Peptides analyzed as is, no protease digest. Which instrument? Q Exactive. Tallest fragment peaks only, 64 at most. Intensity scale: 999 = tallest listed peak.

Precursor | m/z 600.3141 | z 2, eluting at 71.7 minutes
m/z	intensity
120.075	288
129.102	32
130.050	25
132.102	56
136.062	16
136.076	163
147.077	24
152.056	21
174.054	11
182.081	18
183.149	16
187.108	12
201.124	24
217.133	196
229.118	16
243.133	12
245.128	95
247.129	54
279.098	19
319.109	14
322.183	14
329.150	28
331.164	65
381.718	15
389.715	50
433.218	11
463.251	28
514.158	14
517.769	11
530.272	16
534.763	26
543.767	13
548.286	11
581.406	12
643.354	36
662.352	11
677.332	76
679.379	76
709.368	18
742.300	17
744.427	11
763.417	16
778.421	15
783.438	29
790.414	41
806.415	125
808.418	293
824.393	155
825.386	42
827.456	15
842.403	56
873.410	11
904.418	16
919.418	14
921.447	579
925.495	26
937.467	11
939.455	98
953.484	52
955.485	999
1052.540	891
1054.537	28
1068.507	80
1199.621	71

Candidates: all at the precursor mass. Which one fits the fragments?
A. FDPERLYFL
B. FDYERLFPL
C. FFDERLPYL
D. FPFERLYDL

The peptide is FPFERLYDL (D). Matches among the b and y ions: 5 for A, 5 for B, 4 for C and 12 for D.

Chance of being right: 0.99
Marked peaks:
132.10 → y1
247.13 → y2
679.38 → y5
808.42 → y6
955.49 → y7
1052.54 → y8
245.13 → b2
677.33 → b5
790.41 → b6
953.48 → b7
1068.51 → b8
534.76 → b8++
229.12 → y2-H2O
662.35 → y5-NH3
937.47 → y7-H2O
517.77 → y8-H2O++
217.13 → a2
925.50 → a7
279.10 → internal-YD
433.22 → internal-FER
530.27 → internal-PFER
643.35 → internal-PFERL
806.42 → internal-PFERLY
136.08 → immonium Y